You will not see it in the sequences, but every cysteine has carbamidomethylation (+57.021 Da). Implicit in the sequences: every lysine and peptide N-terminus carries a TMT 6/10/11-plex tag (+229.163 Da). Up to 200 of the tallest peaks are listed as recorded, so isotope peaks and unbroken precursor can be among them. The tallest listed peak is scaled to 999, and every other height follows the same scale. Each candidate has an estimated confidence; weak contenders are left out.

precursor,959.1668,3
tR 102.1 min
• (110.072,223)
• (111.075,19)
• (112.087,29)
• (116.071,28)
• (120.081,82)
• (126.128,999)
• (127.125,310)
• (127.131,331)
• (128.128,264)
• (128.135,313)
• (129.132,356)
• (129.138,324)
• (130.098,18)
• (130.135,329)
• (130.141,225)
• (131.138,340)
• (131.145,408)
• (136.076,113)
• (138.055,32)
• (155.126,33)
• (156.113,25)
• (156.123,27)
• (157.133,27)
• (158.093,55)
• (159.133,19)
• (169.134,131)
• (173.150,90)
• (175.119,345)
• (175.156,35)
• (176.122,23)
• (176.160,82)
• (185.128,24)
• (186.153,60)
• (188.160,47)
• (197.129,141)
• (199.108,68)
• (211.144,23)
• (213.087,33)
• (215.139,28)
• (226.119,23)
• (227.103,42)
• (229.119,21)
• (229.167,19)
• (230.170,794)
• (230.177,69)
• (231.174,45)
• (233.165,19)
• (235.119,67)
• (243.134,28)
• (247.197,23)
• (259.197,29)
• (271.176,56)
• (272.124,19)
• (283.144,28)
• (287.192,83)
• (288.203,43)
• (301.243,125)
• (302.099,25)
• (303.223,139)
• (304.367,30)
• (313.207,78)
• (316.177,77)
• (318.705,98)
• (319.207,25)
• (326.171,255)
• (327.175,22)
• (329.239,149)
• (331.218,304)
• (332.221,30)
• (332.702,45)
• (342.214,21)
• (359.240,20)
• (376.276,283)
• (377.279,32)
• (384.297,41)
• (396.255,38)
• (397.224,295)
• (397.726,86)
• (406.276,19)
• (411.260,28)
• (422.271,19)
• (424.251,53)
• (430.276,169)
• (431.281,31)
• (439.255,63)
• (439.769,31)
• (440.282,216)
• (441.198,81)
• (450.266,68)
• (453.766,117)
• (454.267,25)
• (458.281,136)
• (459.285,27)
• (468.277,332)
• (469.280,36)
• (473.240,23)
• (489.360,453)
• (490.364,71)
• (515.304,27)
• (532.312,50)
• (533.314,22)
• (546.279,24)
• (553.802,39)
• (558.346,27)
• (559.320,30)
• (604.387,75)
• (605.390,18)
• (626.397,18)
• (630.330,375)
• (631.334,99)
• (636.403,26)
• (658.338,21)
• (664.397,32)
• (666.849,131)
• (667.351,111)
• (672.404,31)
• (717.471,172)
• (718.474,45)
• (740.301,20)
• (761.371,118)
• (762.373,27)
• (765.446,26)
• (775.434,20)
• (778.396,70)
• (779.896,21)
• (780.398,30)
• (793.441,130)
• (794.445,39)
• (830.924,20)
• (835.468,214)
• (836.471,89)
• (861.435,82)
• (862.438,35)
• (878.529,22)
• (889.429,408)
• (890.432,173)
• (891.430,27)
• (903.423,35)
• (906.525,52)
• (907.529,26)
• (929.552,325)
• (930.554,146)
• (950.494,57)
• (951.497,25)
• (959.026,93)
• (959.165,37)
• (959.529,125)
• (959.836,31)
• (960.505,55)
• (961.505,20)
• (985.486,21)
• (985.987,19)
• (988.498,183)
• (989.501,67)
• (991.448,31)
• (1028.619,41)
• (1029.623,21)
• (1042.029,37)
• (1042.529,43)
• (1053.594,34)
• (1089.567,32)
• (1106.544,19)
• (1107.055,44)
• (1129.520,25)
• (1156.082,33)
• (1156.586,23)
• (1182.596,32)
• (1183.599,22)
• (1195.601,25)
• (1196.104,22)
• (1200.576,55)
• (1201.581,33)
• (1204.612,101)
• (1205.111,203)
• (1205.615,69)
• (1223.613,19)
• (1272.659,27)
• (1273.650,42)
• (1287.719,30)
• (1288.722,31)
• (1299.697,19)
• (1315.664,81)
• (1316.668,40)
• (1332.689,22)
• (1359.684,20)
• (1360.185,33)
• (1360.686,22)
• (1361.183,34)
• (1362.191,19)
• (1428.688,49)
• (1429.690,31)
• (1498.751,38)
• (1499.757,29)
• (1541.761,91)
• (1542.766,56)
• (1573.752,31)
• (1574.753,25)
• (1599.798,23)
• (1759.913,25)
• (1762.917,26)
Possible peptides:
1. THPVEIFYTPEPERDYLEAAIR | 0.99
Mass error: +1.1 ppm
Cleavages seen: 18 of 21
Precursor neutral mass: 2874.479 Da
Residues whose order the peaks leave open: Y8-T9, P10-E11, P12-E13
Fragment ions:
- 175.119: y1
- 288.203: y2
- 359.240: y3
- 430.276: y4
- 559.320: y5
- 672.404: y6
- 835.468: y7
- 950.494: y8
- 553.802: y9²⁺
- 1332.689: y11
- 666.849: y11²⁺
- 779.896: y13²⁺
- 985.486: y16²⁺
- 1042.029: y17²⁺
- 1106.544: y18²⁺
- 1156.082: y19²⁺
- 1204.612: y20²⁺
- 331.218: b1
- 468.277: b2
- 664.397: b4
- 332.702: b4²⁺
- 793.441: b5
- 397.224: b5²⁺
- 906.525: b6
- 453.766: b6²⁺
- 1053.594: b7
- 1223.613: b18²⁺
- 158.093: y1-NH3
- 271.176: y2-NH3
- 342.214: y3-NH3
- 1089.567: y9-NH3
- 1315.664: y11-NH3
- 658.338: y11-NH3²⁺
- 1541.761: y13-NH3
- 1195.601: y20-H2O²⁺
- 450.266: b2-H2O
- 775.434: b5-H2O
- 1299.697: b9-H2O
- 303.223: a1
- 440.282: a2
- 636.403: a4
- 765.446: a5
- 878.529: a6
- 959.165: precursor³⁺
- 272.124: int. EAA
- 326.171: int. PVE
- 439.255: int. PVEI
- 110.072: immonium H
- 112.087: immonium R-NH3
- 120.081: immonium F
- 136.076: immonium Y
- 230.170: tag ion
- 126.128: reporter
- 127.125: reporter
- 127.131: reporter
- 128.128: reporter
- 128.135: reporter
- 129.132: reporter
- 129.138: reporter
- 130.135: reporter
- 130.141: reporter
- 131.138: reporter
- 131.145: reporter
- 111.075: immonium H iso1
- 176.122: y1 iso1
- 231.174: tag ion iso1
- 327.175: int. PVE iso1
- 332.221: b1 iso1
- 397.726: b5²⁺ iso1
- 431.281: y4 iso1
- 454.267: b6²⁺ iso1
- 469.280: b2 iso1
- 667.351: y11²⁺ iso1
- 780.398: y13²⁺ iso1
- 794.445: b5 iso1
- 836.471: y7 iso1
- 907.529: b6 iso1
- 951.497: y8 iso1
- 985.987: y16²⁺ iso1
- 1042.529: y17²⁺ iso1
- 1107.055: y18²⁺ iso1
- 1156.586: y19²⁺ iso1
- 1196.104: y20-H2O²⁺ iso1
- 1205.111: y20²⁺ iso1
- 1205.615: y20²⁺ iso2
- 1316.668: y11-NH3 iso1
- 1542.766: y13-NH3 iso1
Probable co-eluting peptide: VEGDMQVPDLDIK [z=2] - y1 376.276, b2 458.281, y2 489.360, b3 515.304, y3 604.387, b4 630.330, y4 717.471, b5 761.371, b6 889.429, y6 929.552, b7 988.498, y7 1028.619, b9 1200.576, y9 1287.719, b11 1428.688

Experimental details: The sample derives from Homo sapiens. Recorded for this sample: run type: fraction series; material: cells; fraction: 3. Cleaved with trypsin. Measured on Q Exactive HF (HCD).